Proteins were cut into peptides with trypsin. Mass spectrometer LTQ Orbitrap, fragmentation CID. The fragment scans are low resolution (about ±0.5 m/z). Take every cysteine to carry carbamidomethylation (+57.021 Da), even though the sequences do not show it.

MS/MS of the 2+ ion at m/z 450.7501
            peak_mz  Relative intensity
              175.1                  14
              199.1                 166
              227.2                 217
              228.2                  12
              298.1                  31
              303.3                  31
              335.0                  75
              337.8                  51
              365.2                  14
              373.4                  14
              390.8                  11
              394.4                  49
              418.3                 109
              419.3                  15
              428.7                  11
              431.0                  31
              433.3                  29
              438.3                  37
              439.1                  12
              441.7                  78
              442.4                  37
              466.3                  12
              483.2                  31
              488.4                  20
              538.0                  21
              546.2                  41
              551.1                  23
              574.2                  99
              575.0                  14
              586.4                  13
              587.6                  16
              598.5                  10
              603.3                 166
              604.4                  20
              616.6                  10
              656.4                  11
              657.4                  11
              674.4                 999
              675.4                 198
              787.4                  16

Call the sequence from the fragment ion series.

A precursor at m/z 450.7501 with charge 2+ means a neutral mass of 899.486 Da.

y series read C-terminus first; origin at water plus a proton (19.018):
y1 175.1: +156.1 = R
y3 418.3: +243.2 = perhaps D + K/Q, or E + N, or G + W, or R + S (order unknown)
y4 546.2: +127.9 = K/Q
y5 674.4: +128.2 = K/Q
Spacing between the final y ion and MH+: 226.1 = perhaps E + P, or L/I + L/I (order unknown)

Here is the b series, read from the N-terminus and starting from a proton (1.007):
b2 227.2: +226.2 = perhaps E + P, or L/I + L/I (order unknown)
b4 483.2: +256.0 = perhaps K/Q + K/Q
Subtract the last b ion from the whole peptide (MH+, less water): 399.3 = residues left unassigned

These steps get as far as [gap 226.2](K/Q)(K/Q)[gap 243.2]R, leaving the gaps open.

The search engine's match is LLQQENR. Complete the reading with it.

- LL: calculated 226.168, observed 226.2
- EN: calculated 243.086, observed 243.2
Whole peptide: calculated 899.482 Da, measured 899.486.

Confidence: 95%
Fragment assignments:
y1+: 175.1
a2+: 199.1
b2+: 227.2
y5++: 337.8
y6++: 394.4
y3+: 418.3
y3+ 13C: 419.3
precursor-H2O++: 441.7
b4+: 483.2
y4+: 546.2
y5+: 674.4
y5+ 13C: 675.4